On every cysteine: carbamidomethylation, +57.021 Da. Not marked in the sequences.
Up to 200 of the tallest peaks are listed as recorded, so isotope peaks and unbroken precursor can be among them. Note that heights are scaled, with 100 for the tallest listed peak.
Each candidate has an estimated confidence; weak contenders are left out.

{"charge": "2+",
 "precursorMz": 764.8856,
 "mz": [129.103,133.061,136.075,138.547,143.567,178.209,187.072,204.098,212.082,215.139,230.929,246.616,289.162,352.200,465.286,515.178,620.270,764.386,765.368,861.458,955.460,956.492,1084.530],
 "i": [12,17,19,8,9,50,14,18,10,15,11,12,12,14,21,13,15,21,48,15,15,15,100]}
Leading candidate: LTHLPTYEEIQAN
Match probability: 99%
Molecular formula: C68H105N17O23; Theoretical neutral mass: 1527.7569 Da; Precursor mass error: -0.2 ppm; Share of listed intensity explained: 45%; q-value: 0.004; Protein: Mitochondrial-processing peptidase subunit alpha (LOC113492601, A0A7E5VCE4); Protein positions: 507-519; Neutral mass: 1527.757 Da; Order taken from the database: L1-T2, P5-E9, I10-Q11
Peak annotations:
- 133.061: y1
- 204.098: y2
- 215.139: b2
- 352.200: b3
- 465.286: b4
- 1084.530: b9
- 187.072: y2-NH3
- 136.075: Y immonium

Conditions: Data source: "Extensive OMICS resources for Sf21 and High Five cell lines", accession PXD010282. The study covers Spodoptera frugiperda and Trichoplusia ni. Sample conditions: strain: High Five; material: cells; extract: tryptic peptides, high pH reversed-phase prefractionated; method: MaxQuant Andromeda peak list, HCD FTMS. Digest: trypsin. The peak lists were processed by MaxQuant, which moves fragments of known charge to their 1+ m/z.